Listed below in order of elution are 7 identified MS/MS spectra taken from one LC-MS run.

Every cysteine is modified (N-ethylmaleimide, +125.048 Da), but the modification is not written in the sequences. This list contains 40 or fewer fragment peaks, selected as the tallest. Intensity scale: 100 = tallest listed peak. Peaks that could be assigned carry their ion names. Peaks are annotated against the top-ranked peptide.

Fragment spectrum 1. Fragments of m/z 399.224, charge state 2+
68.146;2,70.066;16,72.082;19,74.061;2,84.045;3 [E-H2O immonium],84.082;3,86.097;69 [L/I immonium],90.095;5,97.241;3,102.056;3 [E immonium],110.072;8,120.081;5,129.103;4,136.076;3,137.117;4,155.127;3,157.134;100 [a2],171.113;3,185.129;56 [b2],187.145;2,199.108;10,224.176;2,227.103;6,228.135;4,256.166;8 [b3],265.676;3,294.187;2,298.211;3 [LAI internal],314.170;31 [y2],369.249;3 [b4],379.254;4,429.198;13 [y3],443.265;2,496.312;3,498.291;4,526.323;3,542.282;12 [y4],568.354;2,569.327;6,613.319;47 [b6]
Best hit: ALAIDER[+10.0083]
Match confidence: 0.95
Source protein: Sorting nexin (SH3PX1, Q9NCC3); Residues: 416-422; Residues whose order the peaks leave open: A1-L2

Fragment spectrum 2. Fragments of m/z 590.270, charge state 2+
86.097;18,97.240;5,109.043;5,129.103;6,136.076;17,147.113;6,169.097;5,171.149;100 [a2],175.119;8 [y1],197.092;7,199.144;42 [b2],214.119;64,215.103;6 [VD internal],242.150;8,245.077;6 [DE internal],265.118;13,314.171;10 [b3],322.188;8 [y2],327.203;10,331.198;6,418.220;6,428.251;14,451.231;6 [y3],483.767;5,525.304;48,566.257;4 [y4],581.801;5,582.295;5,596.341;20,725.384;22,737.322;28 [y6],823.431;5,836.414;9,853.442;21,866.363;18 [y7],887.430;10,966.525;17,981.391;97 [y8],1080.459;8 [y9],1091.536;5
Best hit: VVDEGNDQ[+0.9840]FR
Match confidence: 0.99
Source protein: Replication protein A 70 kDa DNA-binding subunit (RPA1, Q24492); Residues: 473-482; Residues whose order the peaks leave open: G5-N6

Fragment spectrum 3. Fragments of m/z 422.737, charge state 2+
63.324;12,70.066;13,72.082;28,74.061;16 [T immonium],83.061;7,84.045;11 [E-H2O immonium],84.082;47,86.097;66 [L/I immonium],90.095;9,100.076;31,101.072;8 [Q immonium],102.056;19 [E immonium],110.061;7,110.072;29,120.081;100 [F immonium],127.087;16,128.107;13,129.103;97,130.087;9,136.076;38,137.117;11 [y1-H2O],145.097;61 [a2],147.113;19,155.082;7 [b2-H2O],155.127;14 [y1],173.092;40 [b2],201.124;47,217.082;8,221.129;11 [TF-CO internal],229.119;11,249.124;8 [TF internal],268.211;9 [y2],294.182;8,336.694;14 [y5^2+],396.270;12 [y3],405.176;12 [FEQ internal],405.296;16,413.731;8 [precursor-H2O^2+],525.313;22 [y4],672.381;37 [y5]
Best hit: ATFEQLK[+8.0142]
Match confidence: 0.99
Source protein: DREAM (Strica, Q7KHK9); Residues: 342-348; Residues whose order the peaks leave open: A1-T2

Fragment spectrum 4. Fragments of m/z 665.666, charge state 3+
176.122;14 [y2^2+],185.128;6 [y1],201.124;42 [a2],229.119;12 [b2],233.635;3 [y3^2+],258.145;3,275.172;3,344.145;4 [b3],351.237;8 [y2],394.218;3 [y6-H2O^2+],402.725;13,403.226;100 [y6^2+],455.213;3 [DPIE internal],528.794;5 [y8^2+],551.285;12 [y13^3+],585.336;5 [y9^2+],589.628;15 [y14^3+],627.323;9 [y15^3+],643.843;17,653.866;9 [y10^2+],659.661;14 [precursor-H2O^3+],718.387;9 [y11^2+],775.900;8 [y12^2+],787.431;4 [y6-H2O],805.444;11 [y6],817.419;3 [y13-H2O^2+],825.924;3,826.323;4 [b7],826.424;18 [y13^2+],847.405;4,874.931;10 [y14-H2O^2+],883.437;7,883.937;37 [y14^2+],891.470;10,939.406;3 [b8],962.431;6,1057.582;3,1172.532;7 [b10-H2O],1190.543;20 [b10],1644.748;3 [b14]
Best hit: DLDTDEHIK[+8.0142]DPIEDR[+10.0083]R[+10.0083]
Match confidence: 0.99
Residues whose order the peaks leave open: K9-D10, P11-E13

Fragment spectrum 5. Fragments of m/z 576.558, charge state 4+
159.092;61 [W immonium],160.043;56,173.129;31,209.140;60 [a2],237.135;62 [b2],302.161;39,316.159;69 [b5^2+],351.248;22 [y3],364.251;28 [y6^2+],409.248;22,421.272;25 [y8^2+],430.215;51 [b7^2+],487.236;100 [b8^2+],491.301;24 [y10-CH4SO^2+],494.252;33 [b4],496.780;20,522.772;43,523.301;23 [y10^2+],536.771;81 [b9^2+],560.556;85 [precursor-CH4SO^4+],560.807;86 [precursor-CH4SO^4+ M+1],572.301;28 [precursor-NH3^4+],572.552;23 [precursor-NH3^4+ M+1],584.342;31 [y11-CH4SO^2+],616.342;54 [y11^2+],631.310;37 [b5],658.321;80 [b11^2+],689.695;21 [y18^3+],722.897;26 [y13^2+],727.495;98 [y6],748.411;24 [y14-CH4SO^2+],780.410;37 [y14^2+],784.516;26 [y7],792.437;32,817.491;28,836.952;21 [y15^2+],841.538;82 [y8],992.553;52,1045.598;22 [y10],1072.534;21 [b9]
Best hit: HVWAHLDNVWGM[+15.9949]GGPLR[+10.0083]PVK[+8.0142]
Match confidence: 0.99
Source protein: Programmed cell death protein 4 (Pdcd4, Q9VY91); Residues: 342-361; Residues whose order the peaks leave open: H1-V2, W3-A4, P15-R17, P18-K20

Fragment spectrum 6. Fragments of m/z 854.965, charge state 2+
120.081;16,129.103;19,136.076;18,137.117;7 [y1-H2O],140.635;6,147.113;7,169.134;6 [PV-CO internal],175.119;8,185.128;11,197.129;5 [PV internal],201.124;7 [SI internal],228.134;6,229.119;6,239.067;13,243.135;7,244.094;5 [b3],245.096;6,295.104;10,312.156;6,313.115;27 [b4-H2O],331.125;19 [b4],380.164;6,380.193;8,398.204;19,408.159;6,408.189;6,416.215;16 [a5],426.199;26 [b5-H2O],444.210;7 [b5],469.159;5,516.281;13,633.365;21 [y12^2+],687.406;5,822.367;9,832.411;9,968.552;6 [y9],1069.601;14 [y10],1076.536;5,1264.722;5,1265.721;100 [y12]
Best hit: EGGSIPVTLTLQEATGK[+8.0142]
Match confidence: 0.90
Residues whose order the peaks leave open: E1-G3, P6-V7, L9-K17

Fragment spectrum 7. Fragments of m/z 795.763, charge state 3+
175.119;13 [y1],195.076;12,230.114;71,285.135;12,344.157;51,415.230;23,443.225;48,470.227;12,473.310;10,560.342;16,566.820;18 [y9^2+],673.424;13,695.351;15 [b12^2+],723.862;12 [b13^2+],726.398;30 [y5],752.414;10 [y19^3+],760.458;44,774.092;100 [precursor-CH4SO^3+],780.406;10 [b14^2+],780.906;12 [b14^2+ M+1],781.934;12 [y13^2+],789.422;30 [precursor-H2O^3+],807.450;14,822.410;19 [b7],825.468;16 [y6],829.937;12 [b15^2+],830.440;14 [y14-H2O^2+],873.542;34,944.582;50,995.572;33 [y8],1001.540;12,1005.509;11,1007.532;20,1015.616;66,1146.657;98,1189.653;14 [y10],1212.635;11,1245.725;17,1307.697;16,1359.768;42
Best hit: ERNPPIDLM[+15.9949]IGHGIVPICIR isolated at M+1
Match confidence: 0.90
Source protein: Importin subunit alpha (Pen, P52295); Residues: 100-119; Residues whose order the peaks leave open: R2-D7, L8-I10, P16-I19

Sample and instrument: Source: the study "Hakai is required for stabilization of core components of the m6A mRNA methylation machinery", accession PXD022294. Organism: Drosophila melanogaster. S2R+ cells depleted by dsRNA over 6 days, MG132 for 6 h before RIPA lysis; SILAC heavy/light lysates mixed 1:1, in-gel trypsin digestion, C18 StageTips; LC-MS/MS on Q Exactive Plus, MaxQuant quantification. Conditions of this sample: strain: S2R+; material: cells; silac mix: Hakai knockdown (heavy) vs lacZ control knockdown (light), forward. Proteolysis: trypsin. Mass spectrometer Q Exactive Plus, fragmentation HCD.